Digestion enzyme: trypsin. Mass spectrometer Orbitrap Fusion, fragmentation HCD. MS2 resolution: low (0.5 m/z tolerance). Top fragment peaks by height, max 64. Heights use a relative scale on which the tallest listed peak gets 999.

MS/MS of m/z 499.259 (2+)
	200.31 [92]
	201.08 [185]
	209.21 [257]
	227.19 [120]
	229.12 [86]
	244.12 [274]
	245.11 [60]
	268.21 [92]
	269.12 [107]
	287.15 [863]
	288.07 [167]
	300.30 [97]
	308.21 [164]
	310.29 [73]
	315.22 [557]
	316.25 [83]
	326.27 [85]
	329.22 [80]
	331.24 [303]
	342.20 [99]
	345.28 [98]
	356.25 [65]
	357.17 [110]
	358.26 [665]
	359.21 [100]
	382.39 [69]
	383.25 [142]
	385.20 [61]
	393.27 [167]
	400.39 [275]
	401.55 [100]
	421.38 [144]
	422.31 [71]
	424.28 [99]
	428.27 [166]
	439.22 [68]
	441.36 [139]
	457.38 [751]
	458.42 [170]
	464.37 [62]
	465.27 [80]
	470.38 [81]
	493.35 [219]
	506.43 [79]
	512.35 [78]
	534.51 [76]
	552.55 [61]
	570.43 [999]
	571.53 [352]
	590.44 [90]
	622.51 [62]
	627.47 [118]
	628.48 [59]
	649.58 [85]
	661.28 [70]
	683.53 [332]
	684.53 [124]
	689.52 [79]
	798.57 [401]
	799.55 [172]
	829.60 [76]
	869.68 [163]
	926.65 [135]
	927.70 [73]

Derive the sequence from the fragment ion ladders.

The uncharged mass of the precursor at m/z 499.259 (2+) is 996.503 Da.

The y series goes from the C-terminus, and its starting value is water plus a proton (19.018):
y2 287.15: +268.13 = tentatively H + M, order unknown
y3 358.26: +71.11 = A
y4 457.38: +99.12 = V
y5 570.43: +113.05 = L/I
y6 683.53: +113.10 = L/I
y7 798.57: +115.04 = D
y8 869.68: +71.11 = A
y9 926.65: +56.97 = G
What remains between the final y ion and the whole peptide (MH+)? 70.86 = A

Start at 1.007 (a proton) and follow the b series from the N-terminus:
b 200.31: +199.30 = tentatively A + K/Q, order unknown
b 315.22: +114.91 = D
b 428.27: +113.05 = L/I

Partial sequence: AGADLLVA{268.13}. Any L could be I.

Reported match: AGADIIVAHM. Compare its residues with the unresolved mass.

268.13 Da is HM, whose residues add up to 268.099.
Total: 996.506 Da calculated, 996.503 Da from the precursor.

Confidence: secure
Peaks accounted for:
200.31,b3
287.15,y2
315.22,b4
358.26,y3
359.21,y3 iso1
428.27,b5
457.38,y4
458.42,y4 iso1
570.43,y5
571.53,y5 iso1
622.51,b7-18
683.53,y6
684.53,y6 iso1
798.57,y7
799.55,y7 iso1
869.68,y8
926.65,y9
927.70,y9 iso1